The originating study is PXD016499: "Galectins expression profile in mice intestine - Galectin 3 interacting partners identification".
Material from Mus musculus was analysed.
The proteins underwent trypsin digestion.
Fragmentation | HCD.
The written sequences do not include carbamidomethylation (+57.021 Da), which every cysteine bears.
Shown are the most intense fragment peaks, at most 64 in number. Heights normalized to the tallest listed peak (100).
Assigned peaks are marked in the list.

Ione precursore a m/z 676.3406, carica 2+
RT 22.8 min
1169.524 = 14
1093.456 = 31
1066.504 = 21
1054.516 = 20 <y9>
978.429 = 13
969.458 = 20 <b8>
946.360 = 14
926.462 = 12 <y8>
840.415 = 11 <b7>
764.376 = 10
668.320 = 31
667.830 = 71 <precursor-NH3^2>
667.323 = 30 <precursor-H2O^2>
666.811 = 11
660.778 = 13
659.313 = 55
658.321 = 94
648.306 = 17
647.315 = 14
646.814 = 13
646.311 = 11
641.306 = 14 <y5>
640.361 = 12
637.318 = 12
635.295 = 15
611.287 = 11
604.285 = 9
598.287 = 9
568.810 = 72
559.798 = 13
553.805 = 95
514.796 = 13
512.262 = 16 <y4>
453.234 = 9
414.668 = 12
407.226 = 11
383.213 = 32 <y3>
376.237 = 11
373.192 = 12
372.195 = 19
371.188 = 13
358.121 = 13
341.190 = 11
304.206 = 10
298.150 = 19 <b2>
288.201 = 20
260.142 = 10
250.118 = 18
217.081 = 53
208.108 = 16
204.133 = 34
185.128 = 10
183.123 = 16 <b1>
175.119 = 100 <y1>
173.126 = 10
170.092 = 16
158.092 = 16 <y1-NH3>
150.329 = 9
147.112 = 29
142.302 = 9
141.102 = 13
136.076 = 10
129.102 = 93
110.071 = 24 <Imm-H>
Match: [Delta:H(2)C(2)]-RDQALTEEHAR, 0.80